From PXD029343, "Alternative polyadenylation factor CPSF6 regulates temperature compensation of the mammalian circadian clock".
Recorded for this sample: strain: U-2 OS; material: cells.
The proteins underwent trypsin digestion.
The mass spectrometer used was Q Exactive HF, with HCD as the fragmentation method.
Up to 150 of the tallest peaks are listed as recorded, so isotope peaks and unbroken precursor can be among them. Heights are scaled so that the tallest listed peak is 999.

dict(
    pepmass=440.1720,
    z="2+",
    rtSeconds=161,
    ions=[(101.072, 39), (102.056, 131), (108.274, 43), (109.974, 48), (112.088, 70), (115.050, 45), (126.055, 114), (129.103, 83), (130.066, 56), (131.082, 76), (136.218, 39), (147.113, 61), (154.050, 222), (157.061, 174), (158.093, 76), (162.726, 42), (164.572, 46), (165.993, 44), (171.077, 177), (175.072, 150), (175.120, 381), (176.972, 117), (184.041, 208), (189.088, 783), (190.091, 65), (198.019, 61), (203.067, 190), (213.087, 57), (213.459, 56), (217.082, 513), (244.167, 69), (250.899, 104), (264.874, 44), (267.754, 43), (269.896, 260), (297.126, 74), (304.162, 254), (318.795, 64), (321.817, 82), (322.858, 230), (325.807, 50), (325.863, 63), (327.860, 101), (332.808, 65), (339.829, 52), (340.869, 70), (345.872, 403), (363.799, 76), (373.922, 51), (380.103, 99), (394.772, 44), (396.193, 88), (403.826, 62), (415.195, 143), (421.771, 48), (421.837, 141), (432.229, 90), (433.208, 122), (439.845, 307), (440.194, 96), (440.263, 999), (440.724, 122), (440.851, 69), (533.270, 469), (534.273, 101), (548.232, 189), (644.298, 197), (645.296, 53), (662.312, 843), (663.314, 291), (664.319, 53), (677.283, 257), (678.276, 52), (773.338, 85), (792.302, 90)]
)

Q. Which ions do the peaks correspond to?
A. 175.120 y1, 304.162 y2, 433.208 y3, 548.232 y4, 792.302 y6, 203.067 b2, 158.093 y1-NH3, 415.195 y3-H2O, 175.072 a2, 102.056 immonium E, 112.088 immonium R-NH3

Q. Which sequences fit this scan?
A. SDEDEER
Match confidence: 99%
Not ruled out: none

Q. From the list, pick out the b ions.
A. b2.

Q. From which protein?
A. Peptidyl-prolyl cis-trans isomerase FKBP10 (FKBP10, Q96AY3), residues 571 to 577.

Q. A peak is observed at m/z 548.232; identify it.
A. m/z 548.232 = y4; the last 4 residues (DEER), charge 1+.

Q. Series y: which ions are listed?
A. y1, y2, y3, y4 and y6.